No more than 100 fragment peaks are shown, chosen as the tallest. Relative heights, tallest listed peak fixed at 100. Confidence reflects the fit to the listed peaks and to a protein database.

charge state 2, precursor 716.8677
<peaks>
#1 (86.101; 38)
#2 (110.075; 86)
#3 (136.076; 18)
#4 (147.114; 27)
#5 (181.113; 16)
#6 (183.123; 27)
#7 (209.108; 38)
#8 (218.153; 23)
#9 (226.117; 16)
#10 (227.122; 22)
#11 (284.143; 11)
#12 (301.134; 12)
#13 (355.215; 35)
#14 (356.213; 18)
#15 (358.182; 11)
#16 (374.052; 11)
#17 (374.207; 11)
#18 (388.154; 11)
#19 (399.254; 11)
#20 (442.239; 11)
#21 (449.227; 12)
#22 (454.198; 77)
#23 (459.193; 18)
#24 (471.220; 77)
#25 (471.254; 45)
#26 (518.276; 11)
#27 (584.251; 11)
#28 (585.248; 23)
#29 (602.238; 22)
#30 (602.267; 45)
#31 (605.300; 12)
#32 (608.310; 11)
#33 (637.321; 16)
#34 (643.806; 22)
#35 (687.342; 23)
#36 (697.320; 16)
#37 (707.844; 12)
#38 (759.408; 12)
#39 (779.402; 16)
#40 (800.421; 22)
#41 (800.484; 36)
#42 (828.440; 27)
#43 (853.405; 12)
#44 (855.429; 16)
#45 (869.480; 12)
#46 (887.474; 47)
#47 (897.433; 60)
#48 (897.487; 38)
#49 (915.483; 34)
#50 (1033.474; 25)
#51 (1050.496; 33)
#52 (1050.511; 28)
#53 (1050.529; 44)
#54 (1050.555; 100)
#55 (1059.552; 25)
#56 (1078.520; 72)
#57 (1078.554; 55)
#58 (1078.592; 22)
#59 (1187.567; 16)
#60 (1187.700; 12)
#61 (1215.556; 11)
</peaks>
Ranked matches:
1. RAGADMIISYHAK - 0.98
Modified residues: none
Precursor error: -5.9 ppm
Explained intensity: 35%
Protein's organism: Helicobacter pylori
Identified fragments: {"immonium H": 110.075, "immonium Y": 136.076, "y1": 147.114, "y2": 218.153, "y3": 355.215, "b4": 356.213, "b7(2+)": 358.182, "b9-18(2+)": 449.227, "b5-17": 454.198, "y4": 518.276, "b6-18": 584.251, "b6-17": 585.248, "b6": 602.267, "y5": 605.300, "b11(2+)": 608.310, "b8": 828.440, "b9": 915.483, "y9-18": 1059.552, "b10": 1078.520, "y11-18": 1187.567}

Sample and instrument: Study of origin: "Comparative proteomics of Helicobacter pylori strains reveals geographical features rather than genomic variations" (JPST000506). Bacterial cell lysates digested with trypsin, with phosphopeptide analysis; LC-MS/MS on Q Exactive and TripleTOF 5600 instruments. Experimental condition: organism: Helicobacter pylori. Protease used: trypsin.